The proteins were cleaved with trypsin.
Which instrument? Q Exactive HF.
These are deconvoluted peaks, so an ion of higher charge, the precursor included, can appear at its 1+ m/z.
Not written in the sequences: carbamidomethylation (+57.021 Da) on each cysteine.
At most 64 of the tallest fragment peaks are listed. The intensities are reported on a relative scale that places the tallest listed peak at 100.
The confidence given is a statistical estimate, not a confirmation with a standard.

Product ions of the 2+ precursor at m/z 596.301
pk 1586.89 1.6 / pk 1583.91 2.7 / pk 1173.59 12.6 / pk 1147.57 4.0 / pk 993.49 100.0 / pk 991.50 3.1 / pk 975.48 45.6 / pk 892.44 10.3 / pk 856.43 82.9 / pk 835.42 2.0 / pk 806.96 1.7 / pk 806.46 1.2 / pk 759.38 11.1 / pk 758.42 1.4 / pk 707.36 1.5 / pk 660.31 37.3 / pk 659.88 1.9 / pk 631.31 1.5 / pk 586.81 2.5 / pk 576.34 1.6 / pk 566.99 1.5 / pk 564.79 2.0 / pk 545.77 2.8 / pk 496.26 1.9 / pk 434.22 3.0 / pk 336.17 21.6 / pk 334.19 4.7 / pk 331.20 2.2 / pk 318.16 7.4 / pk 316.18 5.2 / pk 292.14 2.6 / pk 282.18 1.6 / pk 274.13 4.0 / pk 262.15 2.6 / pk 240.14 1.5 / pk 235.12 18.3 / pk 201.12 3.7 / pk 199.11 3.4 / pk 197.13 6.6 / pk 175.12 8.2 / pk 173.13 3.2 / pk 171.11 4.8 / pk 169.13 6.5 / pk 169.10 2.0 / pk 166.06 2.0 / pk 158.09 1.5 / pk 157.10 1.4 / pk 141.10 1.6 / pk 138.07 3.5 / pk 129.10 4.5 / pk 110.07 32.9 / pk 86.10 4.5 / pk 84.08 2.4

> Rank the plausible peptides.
{"TPHPVPEVCR": "almost certain"}

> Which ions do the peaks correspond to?
175.12 y1, 434.22 y3, 660.31 y5, 759.38 y6, 856.43 y7, 993.49 y8, 545.77 y9 2+, 199.11 b2, 336.17 b3, 158.09 y1-NH3, 975.48 y8-H2O, 318.16 b3-H2O, 171.11 a2, 169.13 int(PV-CO), 197.13 int(PV), 235.12 int(PH), 334.19 int(HPV), 110.07 imm H

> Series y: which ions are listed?
y1, y3, y5, y6, y7, y8 and y9.

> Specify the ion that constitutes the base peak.
m/z 993.49, ion y8, the last 8 residues (HPVPEVCR), charge 1+.

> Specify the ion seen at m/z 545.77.
That peak, m/z 545.77, is y9 2+: the last 9 residues (PHPVPEVCR), charge 2+.